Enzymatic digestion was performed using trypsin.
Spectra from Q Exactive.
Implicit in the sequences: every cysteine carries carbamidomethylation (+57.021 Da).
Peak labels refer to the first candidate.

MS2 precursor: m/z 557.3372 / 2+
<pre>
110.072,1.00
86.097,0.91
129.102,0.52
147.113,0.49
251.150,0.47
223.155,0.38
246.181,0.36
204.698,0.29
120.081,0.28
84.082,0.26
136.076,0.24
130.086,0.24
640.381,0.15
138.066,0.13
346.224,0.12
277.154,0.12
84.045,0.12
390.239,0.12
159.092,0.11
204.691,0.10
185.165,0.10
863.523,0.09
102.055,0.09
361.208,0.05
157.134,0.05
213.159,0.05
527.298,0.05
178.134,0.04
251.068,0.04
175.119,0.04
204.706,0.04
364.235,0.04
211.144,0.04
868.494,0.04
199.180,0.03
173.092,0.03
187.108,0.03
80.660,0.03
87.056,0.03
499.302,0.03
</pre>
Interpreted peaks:
147.113: y1
246.181: y2
361.208: y3
863.523: y7
251.150: b2
364.235: b3
527.298: b4
640.381: b5
868.494: b7
129.102: y1-H2O
130.086: y1-NH3
346.224: b3-H2O
223.155: a2
499.302: a4
277.154: int(LY)
390.239: int(LLY)
84.082: immonium K-NH3
86.097: immonium L/I
110.072: immonium H
136.076: immonium Y
Suggested sequence: HLLYLIDVK
Confidence in the match: almost certain, 99%
Molecular formula: C54H88N12O13 | Theoretical neutral mass: 1112.6594 Da | Share of listed intensity explained: 77% | Bonds covered: 7 of 8 | Measured neutral mass: 1112.660 Da | Order not fixed by the main ion series: H1-L2